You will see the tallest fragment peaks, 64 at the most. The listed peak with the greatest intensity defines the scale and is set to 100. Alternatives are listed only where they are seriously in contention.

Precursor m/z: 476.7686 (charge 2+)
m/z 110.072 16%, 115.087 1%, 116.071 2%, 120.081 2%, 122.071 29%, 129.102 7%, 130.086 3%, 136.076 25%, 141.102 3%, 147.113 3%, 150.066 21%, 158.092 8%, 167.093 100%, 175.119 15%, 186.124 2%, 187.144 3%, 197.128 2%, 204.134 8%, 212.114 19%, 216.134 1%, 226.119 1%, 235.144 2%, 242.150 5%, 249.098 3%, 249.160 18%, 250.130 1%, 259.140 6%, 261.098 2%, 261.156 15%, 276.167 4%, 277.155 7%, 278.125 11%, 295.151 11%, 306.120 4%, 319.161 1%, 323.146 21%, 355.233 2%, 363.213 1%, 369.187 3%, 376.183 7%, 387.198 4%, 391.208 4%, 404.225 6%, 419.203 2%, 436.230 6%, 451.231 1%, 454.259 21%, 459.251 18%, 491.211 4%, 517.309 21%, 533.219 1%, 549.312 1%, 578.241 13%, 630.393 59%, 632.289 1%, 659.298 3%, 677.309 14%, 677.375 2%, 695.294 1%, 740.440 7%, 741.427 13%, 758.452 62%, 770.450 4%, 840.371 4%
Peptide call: [Carbamidomethyl]-HQILQTR - low; or H[Carbamidomethyl]QILQTR - very low
Observed mass: 951.523 Da
Marked peaks (top candidate):
175.119 → y1+
276.167 → y2+
404.225 → y3+
517.309 → y4+
630.393 → y5+
758.452 → y6+
323.146 → b2+
436.230 → b3+
549.312 → b4+
677.375 → b5+
158.092 → y1-NH3+
259.140 → y2-NH3+
387.198 → y3-NH3+
740.440 → y6-H2O+
741.427 → y6-NH3+
306.120 → b2-NH3+
419.203 → b3-NH3+
167.093 → a1+
295.151 → a2+
242.150 → internal QI
355.233 → internal QIL
110.072 → imm H

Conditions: Species sampled: Homo sapiens. Protein cleavage by trypsin. The spectra were recorded on Q Exactive HF.